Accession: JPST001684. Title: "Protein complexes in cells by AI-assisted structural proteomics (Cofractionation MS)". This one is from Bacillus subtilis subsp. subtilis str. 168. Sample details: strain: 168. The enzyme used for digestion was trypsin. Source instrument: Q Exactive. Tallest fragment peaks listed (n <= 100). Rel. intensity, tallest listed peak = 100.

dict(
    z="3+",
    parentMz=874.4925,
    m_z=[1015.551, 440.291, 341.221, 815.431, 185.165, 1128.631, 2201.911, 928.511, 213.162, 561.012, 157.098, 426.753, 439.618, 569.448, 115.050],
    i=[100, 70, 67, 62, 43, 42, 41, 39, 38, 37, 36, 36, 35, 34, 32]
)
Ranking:
#1 LVQVINGIAEQTNLLSLNAAIEAAR (confidence 90%)
Elemental formula: C114H197N33O37; Calculated mass: 2620.4548 Da; Mass error: +0.3 ppm; Bonds covered: 7 of 24; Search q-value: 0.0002; Protein: Putative sensory transducer protein YvaQ (yvaQ, O32239); Position in protein: 385-409; Species: Bacillus subtilis; Stretches of unproven order: L1-V2, I5-L14, N18-R25
Peak identities:
y8: 815.431
y9: 928.511
y10: 1015.551
y11: 1128.631
b2: 213.162
b3: 341.221
b4: 440.291
a2: 185.165